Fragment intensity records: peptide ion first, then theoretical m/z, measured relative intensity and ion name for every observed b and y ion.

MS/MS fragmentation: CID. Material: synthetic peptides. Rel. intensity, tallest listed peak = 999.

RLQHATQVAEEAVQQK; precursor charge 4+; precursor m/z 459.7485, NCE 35
445.565: 999 = b(12) 3+
503.283: 709 = b(9) 2+
632.326: 659 = b(11) 2+
567.804: 500 = b(10) 2+
467.764: 470 = b(8) 2+
502.298: 460 = y(4)
421.886: 440 = b(11) 3+
667.844: 440 = b(12) 2+
335.858: 390 = b(9) 3+
403.230: 260 = y(3)
573.336: 260 = y(5)
478.588: 210 = b(13) 3+
378.872: 200 = b(10) 3+
418.230: 180 = b(7) 2+
702.378: 140 = y(6)
416.214: 130 = y(7) 2+
831.421: 100 = y(7)
287.171: 90 = y(5) 2+
451.733: 80 = y(8) 2+
563.960: 80 = b(15) 3+
351.693: 70 = y(6) 2+
717.378: 60 = b(13) 2+
251.653: 50 = y(4) 2+
312.179: 50 = b(8) 3+
275.171: 40 = y(2)
521.274: 40 = b(14) 3+
398.251: 30 = b(3)
147.113: 20 = y(1)
279.156: 20 = b(7) 3+
560.629: 20 = y(15) 3+

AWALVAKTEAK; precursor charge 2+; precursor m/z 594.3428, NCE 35
746.441: 999 = y(7)
647.372: 963 = y(6)
576.335: 890 = y(5)
930.562: 781 = y(9)
465.785: 708 = y(9) 2+
970.536: 690 = b(9)
329.161: 563 = b(3)
859.525: 545 = y(8)
258.124: 418 = b(2)
218.150: 327 = y(2)
448.240: 327 = y(4)
442.245: 254 = b(4)
541.313: 236 = b(5)
558.824: 236 = y(10) 2+
430.266: 218 = y(8) 2+
1041.573: 182 = b(10)
612.350: 145 = b(6)
841.493: 145 = b(8)
485.771: 73 = b(9) 2+
521.290: 73 = b(10) 2+
347.193: 54 = y(3)
373.724: 54 = y(7) 2+
740.445: 54 = b(7)
288.671: 18 = y(5) 2+
370.726: 18 = b(7) 2+

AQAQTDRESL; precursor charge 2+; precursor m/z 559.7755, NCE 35
919.448: 999 = y(8)
494.228: 799 = b(9) 2+
720.352: 460 = y(6)
200.103: 400 = b(2)
848.411: 360 = y(7)
900.417: 290 = b(8)
271.140: 180 = b(3)
619.305: 180 = y(5)
219.134: 130 = y(2)
771.374: 130 = b(7)
399.199: 120 = b(4)
504.278: 120 = y(4)
524.257: 100 = y(9) 2+
460.228: 90 = y(8) 2+
500.246: 90 = b(5)
450.712: 80 = b(8) 2+
615.273: 60 = b(6)
987.449: 60 = b(9)
348.177: 30 = y(3)
386.191: 20 = b(7) 2+
424.709: 20 = y(7) 2+

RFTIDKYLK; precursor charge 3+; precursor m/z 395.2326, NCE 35
405.224: 999 = b(3)
519.293: 970 = b(8) 2+
633.336: 676 = b(5)
423.260: 617 = y(3)
666.382: 588 = y(5)
276.181: 529 = y(4) 2+
518.309: 529 = b(4)
333.695: 353 = y(5) 2+
147.113: 264 = y(1)
304.177: 264 = b(2)
381.219: 264 = b(6) 2+
462.751: 264 = b(7) 2+
130.602: 206 = y(2) 2+
551.355: 206 = y(4)
260.197: 118 = y(2)
761.430: 118 = b(6)
203.116: 59 = b(3) 2+
514.295: 59 = y(8) 2+
440.761: 29 = y(7) 2+

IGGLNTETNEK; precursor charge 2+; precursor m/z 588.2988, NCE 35
835.379: 999 = y(7)
721.336: 639 = y(6)
1062.506: 350 = y(10)
491.246: 300 = y(4)
620.289: 290 = y(5)
531.757: 280 = y(10) 2+
1005.485: 280 = y(9)
228.134: 190 = b(3)
455.261: 130 = b(5)
341.218: 110 = b(4)
390.198: 110 = y(3)
418.193: 80 = y(7) 2+
474.735: 80 = y(8) 2+
503.246: 80 = y(9) 2+
556.309: 80 = b(6)
685.352: 80 = b(7)
948.463: 80 = y(8)
1029.485: 50 = b(10)
171.113: 30 = b(2)
276.155: 30 = y(2)
786.399: 30 = b(8)
900.442: 30 = b(9)

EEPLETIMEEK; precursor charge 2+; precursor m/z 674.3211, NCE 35
545.278: 999 = y(9) 2+
750.370: 280 = y(6)
1089.550: 220 = y(9)
536.238: 200 = y(4)
649.323: 120 = y(5)
879.413: 110 = y(7)
405.198: 60 = y(3)
259.092: 50 = b(2)
276.155: 30 = y(2)
598.272: 30 = b(5)
699.320: 20 = b(6)
812.404: 20 = b(7)
943.444: 20 = b(8)
375.689: 10 = y(6) 2+
992.497: 10 = y(8)
1072.487: 10 = b(9)

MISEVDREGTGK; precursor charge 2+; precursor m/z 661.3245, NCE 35
539.262: 999 = y(10) 2+
1077.517: 819 = y(10)
647.347: 519 = y(6)
762.374: 330 = y(7)
861.442: 320 = y(8)
595.804: 250 = y(11) 2+
960.445: 220 = b(8)
990.485: 130 = y(9)
1118.515: 130 = b(10)
1175.536: 120 = b(11)
362.203: 110 = y(4)
245.132: 100 = b(2)
431.225: 100 = y(8) 2+
831.403: 90 = b(7)
495.746: 80 = y(9) 2+
675.302: 80 = b(6)
1017.467: 70 = b(9)
461.206: 60 = b(4)
491.246: 60 = y(5)
332.164: 50 = b(3)
560.275: 40 = b(5)
1190.601: 40 = y(11)
204.134: 30 = y(2)
305.182: 20 = y(3)
588.272: 10 = b(11) 2+

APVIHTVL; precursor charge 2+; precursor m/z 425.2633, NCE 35
359.716: 999 = b(7) 2+
389.745: 869 = y(7) 2+
718.425: 480 = b(7)
681.429: 280 = y(6)
381.250: 230 = b(4)
582.361: 150 = y(5)
310.182: 140 = b(6) 2+
132.102: 130 = y(1)
169.097: 120 = b(2)
341.218: 90 = y(6) 2+
518.309: 90 = b(5)
619.356: 90 = b(6)
469.277: 70 = y(4)
268.166: 60 = b(3)
231.170: 50 = y(2)
778.482: 40 = y(7)
332.218: 30 = y(3)
235.142: 10 = y(4) 2+

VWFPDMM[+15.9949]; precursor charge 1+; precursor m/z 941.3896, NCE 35
509.173: 999 = y(4)
656.242: 559 = y(5)
776.344: 260 = b(6)
297.094: 40 = y(2)
645.303: 30 = b(5)
433.223: 20 = b(3)
842.321: 20 = y(6)